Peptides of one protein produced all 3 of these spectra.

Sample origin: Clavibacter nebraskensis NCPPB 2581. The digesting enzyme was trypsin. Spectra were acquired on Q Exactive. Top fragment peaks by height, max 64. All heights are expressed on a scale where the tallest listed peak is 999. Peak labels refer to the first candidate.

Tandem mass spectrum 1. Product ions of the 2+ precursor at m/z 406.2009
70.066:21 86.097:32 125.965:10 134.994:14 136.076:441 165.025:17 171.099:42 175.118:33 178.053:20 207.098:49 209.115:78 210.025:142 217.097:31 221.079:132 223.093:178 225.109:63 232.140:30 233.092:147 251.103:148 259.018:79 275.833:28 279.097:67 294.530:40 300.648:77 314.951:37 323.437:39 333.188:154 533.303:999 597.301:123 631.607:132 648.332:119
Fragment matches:
mz,ion
175.118,y1
232.140,y2
333.188,y3
533.303,y5
648.332,y6
279.097,b2
251.103,a2
86.097,immonium L/I
136.076,immonium Y
Proposed peptide: YDSITGR
Confidence: 98%

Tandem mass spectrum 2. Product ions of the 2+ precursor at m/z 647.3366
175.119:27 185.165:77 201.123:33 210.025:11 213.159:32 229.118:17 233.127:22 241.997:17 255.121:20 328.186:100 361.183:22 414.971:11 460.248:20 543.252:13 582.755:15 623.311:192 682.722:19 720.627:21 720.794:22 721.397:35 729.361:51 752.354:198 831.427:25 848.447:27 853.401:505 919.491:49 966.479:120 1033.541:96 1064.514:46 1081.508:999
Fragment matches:
mz,ion
175.119,y1
361.183,y3
460.248,y4
623.311,y5
752.354,y6
853.401,y7
966.479,y8
1081.508,y9
213.159,b2
328.186,b3
185.165,a2
201.123,internal DL-CO
229.118,internal DL
Proposed peptide: LVDLTEYVADR
Confidence: 99%

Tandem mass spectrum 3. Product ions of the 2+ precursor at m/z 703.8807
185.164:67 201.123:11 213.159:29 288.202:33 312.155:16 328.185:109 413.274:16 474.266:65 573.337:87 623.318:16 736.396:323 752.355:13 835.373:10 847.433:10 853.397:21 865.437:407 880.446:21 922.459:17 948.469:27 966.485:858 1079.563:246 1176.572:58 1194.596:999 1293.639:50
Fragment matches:
mz,ion
288.202,y2
474.266,y4
573.337,y5
736.396,y6
865.437,y7
966.485,y8
1079.563,y9
1194.596,y10
213.159,b2
328.185,b3
847.433,y7-H2O
948.469,y8-H2O
185.164,a2
Proposed peptide: LVDLTEYVADRL
Confidence: 99%

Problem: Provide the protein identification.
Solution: Glyceraldehyde-3-phosphate dehydrogenase (gapA, A0AAI9EKG6).

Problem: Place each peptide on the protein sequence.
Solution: YDSITGR (48-54), LVDLTEYVADR (324-334), LVDLTEYVADRL (324-335).

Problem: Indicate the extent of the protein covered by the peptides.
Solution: 19 of 335 amino acid residues (6%).